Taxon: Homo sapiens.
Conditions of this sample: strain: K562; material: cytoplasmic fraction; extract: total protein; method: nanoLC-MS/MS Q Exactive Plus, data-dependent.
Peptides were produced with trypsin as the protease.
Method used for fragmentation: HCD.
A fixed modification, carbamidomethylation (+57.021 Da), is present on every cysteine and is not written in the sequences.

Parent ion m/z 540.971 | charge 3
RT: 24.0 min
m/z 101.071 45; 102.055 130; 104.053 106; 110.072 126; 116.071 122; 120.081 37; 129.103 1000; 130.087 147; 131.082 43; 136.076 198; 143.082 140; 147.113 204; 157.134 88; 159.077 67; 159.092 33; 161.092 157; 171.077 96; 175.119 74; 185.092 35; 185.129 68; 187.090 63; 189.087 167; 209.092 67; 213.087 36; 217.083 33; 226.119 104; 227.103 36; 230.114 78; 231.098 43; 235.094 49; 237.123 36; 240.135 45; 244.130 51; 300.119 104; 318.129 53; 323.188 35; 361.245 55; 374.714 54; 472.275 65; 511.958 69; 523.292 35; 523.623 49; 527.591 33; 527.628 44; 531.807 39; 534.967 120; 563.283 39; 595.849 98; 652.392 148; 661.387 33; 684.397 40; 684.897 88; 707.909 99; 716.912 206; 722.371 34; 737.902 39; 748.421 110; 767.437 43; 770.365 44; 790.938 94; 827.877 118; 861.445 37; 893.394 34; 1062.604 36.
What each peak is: 102.055 is E immonium, 116.071 is y2-NH3^2, 129.103 is y1-H2O, 130.087 is y1-NH3, 147.113 is y1, 159.092 is W immonium, 161.092 is a2, 171.077 is b2-H2O, 189.087 is b2, 300.119 is b3-H2O, 318.129 is b3, 361.245 is y3, 374.714 is y7^2, 472.275 is int TEIK, 511.958 is y13^3, 523.292 is y9-NH3^2, 531.807 is y9^2, 534.967 is prec-H2O^3, 595.849 is y10^2, 652.392 is y11^2, 661.387 is y6, 707.909 is y12-H2O^2, 716.912 is y12^2, 737.902 is b13^2, 748.421 is y7, 767.437 is y13^2, 1062.604 is y9
Rank 1: STEIKWKSGKDLTK
Est. probability: 99%
Molecular formula: C72H121N19O23
Calculated mass: 1619.8883 Da
Share of listed intensity explained: 60%
Protein: Protein SET (SET, Q01105)
Position in protein: 168-181
Protein's organism: Homo sapiens